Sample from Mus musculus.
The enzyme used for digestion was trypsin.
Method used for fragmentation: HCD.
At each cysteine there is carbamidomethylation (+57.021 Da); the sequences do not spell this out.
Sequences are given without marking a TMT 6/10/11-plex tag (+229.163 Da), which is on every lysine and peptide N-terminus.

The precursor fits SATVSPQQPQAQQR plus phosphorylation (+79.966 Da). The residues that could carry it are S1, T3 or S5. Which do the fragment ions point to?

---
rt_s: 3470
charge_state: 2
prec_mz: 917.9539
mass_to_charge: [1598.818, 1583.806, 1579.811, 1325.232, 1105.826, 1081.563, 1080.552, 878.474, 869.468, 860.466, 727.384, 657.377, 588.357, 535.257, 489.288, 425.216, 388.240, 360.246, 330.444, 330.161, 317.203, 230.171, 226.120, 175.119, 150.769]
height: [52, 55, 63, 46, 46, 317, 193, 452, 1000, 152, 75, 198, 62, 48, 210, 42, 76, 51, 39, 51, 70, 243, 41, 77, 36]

Compatible with b3 at 489.288 and b4 at 588.357: S5. Not compatible: T3. Judged by b1 at 317.203, b2 at 388.240 and b3 at 489.288, the fit is to S5 and not to S1. Assigned site S5: SATVS[Phospho]PQQPQAQQR.

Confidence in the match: 99%
Peaks accounted for: 175.119 = y1, 727.384 = y6, 1080.552 = y9, 317.203 = b1, 388.240 = b2, 489.288 = b3, 588.357 = b4, 657.377 = b5-98, 360.246 = a2, 425.216 = QPQA internal, 230.171 = cleaved tag